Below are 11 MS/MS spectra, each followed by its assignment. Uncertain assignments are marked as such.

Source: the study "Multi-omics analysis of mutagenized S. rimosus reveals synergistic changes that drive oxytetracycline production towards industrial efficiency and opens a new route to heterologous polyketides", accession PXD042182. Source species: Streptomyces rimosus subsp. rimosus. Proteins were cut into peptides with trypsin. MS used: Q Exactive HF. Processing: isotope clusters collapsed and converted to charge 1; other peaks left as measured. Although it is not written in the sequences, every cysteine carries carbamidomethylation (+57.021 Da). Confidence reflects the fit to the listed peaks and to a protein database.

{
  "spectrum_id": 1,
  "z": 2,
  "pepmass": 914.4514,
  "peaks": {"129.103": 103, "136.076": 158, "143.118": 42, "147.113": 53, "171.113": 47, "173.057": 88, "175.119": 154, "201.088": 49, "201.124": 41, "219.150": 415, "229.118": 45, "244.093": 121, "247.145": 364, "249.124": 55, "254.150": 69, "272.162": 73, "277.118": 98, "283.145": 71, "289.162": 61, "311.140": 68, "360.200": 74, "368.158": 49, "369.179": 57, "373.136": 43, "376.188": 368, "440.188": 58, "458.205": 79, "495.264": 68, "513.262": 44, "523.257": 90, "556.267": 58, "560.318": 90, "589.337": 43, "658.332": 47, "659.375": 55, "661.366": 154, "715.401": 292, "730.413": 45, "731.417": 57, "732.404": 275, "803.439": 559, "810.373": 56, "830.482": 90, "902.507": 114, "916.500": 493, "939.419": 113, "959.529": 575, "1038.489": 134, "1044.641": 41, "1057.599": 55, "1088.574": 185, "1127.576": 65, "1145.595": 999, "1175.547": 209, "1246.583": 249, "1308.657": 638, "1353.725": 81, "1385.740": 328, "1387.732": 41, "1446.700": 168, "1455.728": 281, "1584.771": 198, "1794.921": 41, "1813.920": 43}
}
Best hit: unknown

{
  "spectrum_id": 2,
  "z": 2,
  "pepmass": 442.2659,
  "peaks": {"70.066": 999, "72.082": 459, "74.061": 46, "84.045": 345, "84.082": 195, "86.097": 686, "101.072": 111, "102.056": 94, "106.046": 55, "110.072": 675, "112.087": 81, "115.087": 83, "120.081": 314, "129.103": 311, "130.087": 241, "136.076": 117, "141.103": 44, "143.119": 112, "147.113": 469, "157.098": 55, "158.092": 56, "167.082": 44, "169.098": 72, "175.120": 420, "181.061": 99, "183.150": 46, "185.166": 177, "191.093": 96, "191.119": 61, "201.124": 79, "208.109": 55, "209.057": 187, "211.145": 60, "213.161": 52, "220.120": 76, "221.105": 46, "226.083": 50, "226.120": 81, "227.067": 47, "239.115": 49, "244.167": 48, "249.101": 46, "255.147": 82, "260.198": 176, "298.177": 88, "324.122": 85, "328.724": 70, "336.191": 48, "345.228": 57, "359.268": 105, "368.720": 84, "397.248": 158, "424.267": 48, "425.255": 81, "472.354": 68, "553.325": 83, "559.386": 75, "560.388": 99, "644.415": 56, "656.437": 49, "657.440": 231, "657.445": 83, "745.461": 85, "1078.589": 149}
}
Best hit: no peptide assigned

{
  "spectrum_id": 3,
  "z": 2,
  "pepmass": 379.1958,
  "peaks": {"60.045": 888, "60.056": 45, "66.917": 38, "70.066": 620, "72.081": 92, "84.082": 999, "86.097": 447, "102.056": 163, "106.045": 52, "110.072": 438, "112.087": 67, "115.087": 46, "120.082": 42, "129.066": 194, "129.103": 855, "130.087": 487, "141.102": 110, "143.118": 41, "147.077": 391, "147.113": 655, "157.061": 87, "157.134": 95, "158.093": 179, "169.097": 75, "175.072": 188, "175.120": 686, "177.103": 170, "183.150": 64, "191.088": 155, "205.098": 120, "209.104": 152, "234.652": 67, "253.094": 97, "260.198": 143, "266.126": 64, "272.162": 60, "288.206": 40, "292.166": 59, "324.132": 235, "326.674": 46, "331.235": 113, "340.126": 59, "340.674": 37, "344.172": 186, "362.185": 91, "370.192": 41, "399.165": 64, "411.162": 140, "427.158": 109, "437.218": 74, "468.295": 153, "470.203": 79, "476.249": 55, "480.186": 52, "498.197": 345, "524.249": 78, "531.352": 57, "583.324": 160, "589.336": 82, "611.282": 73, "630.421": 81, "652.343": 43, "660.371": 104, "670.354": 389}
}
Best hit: ADHSLSK
Match probability: 0.25
Also possible: none
Ion assignments: 60.045 is Imm-S | 84.082 is Imm-K-17 | 86.097 is Imm-L/I | 110.072 is Imm-H | 129.103 is y1-18 | 130.087 is y1-17 | 147.113 is y1 | 324.132 is b3 | 340.126 is internal DHS | 370.192 is precursor-18^2 | 411.162 is b4 | 524.249 is b5 | 611.282 is b6

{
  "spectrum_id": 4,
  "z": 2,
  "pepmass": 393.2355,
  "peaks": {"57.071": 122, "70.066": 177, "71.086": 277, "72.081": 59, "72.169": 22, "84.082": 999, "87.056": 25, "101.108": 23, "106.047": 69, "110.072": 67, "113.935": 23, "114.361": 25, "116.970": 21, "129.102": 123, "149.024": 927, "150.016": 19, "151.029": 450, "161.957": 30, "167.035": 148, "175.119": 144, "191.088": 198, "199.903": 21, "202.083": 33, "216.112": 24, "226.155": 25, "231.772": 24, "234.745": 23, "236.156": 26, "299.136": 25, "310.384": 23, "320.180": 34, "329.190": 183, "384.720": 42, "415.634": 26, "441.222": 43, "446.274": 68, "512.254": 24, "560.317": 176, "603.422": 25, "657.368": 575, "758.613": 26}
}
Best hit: KPNSALR
Match probability: 0.70
Also possible: none
Ion assignments: 70.066 is Imm-P | 84.082 is Imm-K-17 | 87.056 is Imm-N | 101.108 is a1 | 175.119 is y1 | 226.155 is b2 | 299.136 is internal PNS | 320.180 is y6-18^2 | 329.190 is y6^2 | 384.720 is precursor-17^2 | 446.274 is y4 | 560.317 is y5 | 657.368 is y6

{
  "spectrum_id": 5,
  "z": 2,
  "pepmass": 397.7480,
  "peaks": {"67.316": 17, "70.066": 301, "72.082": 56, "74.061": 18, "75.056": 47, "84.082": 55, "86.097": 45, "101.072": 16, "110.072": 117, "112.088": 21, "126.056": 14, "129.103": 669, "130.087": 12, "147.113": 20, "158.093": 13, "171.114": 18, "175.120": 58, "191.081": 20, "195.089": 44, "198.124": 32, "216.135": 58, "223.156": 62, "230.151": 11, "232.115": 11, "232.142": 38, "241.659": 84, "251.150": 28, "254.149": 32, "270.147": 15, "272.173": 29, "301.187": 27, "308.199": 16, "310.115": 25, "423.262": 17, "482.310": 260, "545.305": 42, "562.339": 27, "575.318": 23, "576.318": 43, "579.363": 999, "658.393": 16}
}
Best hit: SKPPLPR
Match probability: 0.45
Also possible: none
Ion assignments: 70.066 is Imm-P | 84.082 is Imm-K-17 | 86.097 is Imm-L/I | 112.088 is Imm-R-17 | 158.093 is y1-17 | 175.120 is y1 | 198.124 is b2-18 | 216.135 is b2 | 241.659 is y4^2 | 272.173 is y2 | 308.199 is internal PPL | 482.310 is y4 | 562.339 is y5-17 | 579.363 is y5

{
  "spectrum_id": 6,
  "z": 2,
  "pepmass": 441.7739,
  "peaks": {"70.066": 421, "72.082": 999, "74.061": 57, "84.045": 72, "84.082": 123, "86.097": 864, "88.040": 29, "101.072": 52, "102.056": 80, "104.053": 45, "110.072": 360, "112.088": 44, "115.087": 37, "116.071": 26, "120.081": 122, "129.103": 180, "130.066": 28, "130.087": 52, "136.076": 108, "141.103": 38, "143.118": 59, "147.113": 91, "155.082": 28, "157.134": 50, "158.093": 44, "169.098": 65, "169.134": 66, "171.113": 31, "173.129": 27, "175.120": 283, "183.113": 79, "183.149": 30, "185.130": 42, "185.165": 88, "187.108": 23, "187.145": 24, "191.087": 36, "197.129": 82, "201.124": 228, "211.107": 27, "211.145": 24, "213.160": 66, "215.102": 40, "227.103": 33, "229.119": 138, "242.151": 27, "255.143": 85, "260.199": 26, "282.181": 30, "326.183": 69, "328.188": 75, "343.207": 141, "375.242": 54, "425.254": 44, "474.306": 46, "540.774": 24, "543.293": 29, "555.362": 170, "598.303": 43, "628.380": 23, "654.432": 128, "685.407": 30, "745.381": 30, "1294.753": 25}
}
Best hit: EVVIVPAR
Match probability: 0.25
Also possible: none
Ion assignments: 70.066 is Imm-P | 72.082 is Imm-V | 84.045 is Imm-E-18 | 86.097 is Imm-L/I | 102.056 is a1 | 112.088 is Imm-R-17 | 141.103 is internal PA-28 | 158.093 is y1-17 | 169.098 is internal PA | 169.134 is internal VP-28 | 175.120 is y1 | 185.165 is internal VI-28 | 197.129 is internal VP | 201.124 is a2 | 211.107 is b2-18 | 213.160 is internal VI | 229.119 is b2 | 326.183 is y3-17 | 328.188 is b3 | 343.207 is y3 | 425.254 is y4-17 | 555.362 is y5 | 654.432 is y6

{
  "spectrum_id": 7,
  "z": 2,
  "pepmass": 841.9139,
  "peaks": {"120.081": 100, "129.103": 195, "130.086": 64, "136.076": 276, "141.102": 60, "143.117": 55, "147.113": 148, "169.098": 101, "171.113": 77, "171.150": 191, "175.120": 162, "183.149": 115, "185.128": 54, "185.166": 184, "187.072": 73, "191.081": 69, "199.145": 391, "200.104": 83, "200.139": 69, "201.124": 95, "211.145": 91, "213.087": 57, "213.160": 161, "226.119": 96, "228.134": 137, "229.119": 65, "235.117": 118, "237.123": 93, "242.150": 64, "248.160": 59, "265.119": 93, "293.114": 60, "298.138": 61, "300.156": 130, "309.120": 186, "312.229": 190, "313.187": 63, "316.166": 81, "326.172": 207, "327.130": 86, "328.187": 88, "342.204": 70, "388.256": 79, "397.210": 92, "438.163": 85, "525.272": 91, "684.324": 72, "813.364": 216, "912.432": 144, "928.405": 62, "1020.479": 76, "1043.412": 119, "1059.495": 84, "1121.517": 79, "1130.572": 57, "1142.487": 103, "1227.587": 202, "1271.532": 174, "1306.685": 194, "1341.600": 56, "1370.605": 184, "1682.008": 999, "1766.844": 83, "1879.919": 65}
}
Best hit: no reliable match

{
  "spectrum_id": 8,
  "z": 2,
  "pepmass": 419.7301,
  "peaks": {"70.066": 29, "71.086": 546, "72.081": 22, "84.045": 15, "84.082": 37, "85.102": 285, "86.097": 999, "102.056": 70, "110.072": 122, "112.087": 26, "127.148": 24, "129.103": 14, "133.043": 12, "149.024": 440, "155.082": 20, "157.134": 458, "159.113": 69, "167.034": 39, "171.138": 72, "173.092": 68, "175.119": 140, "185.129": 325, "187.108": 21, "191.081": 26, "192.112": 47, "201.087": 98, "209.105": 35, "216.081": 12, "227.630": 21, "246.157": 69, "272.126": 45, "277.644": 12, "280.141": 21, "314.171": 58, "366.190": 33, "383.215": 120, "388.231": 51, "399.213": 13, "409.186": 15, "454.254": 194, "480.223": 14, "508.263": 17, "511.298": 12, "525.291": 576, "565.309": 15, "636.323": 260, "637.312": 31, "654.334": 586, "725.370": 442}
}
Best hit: LAEAAHAR
Match probability: 0.98
Also possible: none
Calculated monoisotopic mass: 837.4457 Da; Order not fixed by the main ion series: none
Ion assignments: 84.045 is Imm-E-18 | 86.097 is Imm-L/I | 102.056 is Imm-E | 110.072 is Imm-H | 112.087 is Imm-R-17 | 157.134 is a2 | 173.092 is internal AE-28 | 175.119 is y1 | 185.129 is b2 | 201.087 is internal AE | 209.105 is internal AH | 227.630 is y4^2 | 246.157 is y2 | 272.126 is internal AEA | 280.141 is internal AAH | 314.171 is b3 | 366.190 is y3-17 | 383.215 is y3 | 409.186 is internal EAAH | 454.254 is y4 | 508.263 is y5-17 | 525.291 is y5 | 636.323 is y6-18 | 637.312 is y6-17 | 654.334 is y6 | 725.370 is y7

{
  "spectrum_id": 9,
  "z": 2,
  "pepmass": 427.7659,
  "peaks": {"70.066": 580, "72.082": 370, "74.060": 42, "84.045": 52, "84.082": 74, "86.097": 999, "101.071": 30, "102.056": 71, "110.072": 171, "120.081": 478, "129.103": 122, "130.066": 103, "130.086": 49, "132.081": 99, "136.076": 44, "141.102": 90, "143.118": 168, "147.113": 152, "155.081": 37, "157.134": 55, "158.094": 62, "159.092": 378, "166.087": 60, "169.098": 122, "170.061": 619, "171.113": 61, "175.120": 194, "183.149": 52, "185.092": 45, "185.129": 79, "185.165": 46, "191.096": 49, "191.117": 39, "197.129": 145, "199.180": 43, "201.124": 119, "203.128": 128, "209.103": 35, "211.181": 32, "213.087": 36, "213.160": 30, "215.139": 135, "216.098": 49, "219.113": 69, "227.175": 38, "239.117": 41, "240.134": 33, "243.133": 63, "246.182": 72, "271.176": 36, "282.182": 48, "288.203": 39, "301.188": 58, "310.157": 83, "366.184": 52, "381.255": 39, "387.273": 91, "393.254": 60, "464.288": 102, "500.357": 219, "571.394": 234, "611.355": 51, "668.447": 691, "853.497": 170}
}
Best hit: WPAIVLR
Match probability: 0.95
Also possible: none
Calculated monoisotopic mass: 853.5174 Da; Order not fixed by the main ion series: none
Ion assignments: 70.066 is Imm-P | 72.082 is Imm-V | 86.097 is Imm-L/I | 141.102 is internal PA-28 | 157.134 is internal AI-28 | 158.094 is y1-17 | 159.092 is Imm-W | 169.098 is internal PA | 175.120 is y1 | 185.129 is internal AI | 185.165 is internal IV-28 | 213.160 is internal IV | 271.176 is y2-17 | 282.182 is internal PAI | 288.203 is y2 | 387.273 is y3 | 500.357 is y4 | 571.394 is y5 | 668.447 is y6

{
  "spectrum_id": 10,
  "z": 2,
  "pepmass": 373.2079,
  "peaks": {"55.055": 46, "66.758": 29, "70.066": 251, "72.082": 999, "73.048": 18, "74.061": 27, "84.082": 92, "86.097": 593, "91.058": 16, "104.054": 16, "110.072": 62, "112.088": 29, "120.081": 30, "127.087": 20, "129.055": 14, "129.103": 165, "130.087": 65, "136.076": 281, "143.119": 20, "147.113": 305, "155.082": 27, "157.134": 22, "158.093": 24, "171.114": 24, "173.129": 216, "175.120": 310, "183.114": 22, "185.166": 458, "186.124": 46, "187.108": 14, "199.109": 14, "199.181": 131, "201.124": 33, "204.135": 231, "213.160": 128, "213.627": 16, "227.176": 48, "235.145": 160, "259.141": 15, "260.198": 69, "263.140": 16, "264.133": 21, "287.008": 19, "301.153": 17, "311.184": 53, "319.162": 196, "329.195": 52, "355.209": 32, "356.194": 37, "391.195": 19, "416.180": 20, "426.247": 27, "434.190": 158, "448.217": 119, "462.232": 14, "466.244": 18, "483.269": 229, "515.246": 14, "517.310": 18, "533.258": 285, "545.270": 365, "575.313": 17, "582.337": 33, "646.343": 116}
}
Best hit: VLVDDGK
Match probability: 0.98
Also possible: none
Calculated monoisotopic mass: 744.4018 Da; Order not fixed by the main ion series: none
Ion assignments: 72.082 is Imm-V | 84.082 is Imm-K-17 | 86.097 is Imm-L/I | 129.103 is y1-18 | 130.087 is y1-17 | 147.113 is y1 | 185.166 is a2 | 186.124 is y2-18 | 187.108 is y2-17 | 204.135 is y2 | 213.160 is b2 | 301.153 is y3-18 | 319.162 is y3 | 416.180 is y4-18 | 434.190 is y4 | 515.246 is y5-18 | 533.258 is y5 | 646.343 is y6

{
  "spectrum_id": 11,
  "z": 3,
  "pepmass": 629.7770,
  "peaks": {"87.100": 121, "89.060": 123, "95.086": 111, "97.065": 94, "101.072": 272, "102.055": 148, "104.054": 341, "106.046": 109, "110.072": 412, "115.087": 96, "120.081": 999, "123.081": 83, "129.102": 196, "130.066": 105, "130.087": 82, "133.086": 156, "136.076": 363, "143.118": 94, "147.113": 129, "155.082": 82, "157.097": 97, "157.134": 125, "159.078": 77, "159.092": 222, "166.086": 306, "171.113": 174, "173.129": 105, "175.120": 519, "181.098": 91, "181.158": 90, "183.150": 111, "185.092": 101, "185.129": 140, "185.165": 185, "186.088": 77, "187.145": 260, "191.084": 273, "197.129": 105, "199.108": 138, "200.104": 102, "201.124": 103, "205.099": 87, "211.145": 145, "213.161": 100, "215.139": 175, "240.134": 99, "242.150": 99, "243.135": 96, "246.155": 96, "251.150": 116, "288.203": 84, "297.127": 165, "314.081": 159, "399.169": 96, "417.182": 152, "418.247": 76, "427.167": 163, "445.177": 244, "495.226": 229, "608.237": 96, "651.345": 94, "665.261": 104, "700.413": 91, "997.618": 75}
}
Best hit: none found